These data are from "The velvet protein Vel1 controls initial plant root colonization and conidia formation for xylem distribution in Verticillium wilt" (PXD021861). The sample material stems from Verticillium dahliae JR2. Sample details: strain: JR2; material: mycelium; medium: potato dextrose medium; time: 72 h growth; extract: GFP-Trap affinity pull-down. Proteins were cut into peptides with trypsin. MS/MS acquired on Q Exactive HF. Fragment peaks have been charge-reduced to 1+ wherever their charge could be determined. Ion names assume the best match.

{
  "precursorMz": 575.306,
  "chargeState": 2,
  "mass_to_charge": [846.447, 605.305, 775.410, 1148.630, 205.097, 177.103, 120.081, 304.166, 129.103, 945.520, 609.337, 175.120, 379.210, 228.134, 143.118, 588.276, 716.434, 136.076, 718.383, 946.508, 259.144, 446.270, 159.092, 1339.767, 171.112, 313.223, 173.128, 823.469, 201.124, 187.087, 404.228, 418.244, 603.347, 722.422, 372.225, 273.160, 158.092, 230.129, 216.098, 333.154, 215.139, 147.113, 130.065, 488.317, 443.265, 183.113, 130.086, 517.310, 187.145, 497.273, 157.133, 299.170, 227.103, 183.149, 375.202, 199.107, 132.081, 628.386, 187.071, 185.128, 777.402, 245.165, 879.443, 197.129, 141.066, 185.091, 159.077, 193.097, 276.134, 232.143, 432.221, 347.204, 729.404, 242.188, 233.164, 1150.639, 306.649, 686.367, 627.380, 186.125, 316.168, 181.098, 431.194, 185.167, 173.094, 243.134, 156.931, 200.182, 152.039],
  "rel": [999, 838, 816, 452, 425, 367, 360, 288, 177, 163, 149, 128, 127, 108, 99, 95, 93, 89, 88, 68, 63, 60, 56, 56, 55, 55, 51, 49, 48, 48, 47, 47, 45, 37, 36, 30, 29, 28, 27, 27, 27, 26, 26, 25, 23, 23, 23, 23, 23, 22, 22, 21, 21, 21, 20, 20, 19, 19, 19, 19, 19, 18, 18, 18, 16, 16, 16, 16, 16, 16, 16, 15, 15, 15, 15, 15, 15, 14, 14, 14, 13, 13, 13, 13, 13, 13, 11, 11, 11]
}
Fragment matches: 175.12 -> y1 +R, 379.21 -> y3 +GF, 605.31 -> y5 +PE, 718.38 -> y6 +L, 775.41 -> y7 +G, 846.45 -> y8 +A, 945.52 -> y9 +V, 205.10 -> b2 +GF, 304.17 -> b3 +V, 375.20 -> b4 +A, 432.22 -> b5 +G, 158.09 -> y1-NH3, 588.28 -> y5-NH3, 187.09 -> b2-H2O, 177.10 -> a2, 404.23 -> a5, 143.12 -> internal VA-CO, 159.08 -> internal EG-CO, 171.11 -> internal VA, 187.07 -> internal EG, 199.11 -> internal PE-CO, 227.10 -> internal PE, 228.13 -> internal VAG, 431.19 -> internal PEGF, 120.08 -> immonium F
Ranking:
1. GFVAGLPEGFR [0.99]
Molecular formula: C54H80N14O14
Calculated monoisotopic mass: 1148.5978 Da
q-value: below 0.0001
Source protein: NADP-dependent L-serine/L-allo-threonine dehydrogenase ydfG (BJF96_g2466, A0A2J8F028)
Species: Verticillium dahliae
Neutral mass: 1148.597 Da
Order not fixed by the main ion series: G1-F2, P7-E8, G9-F10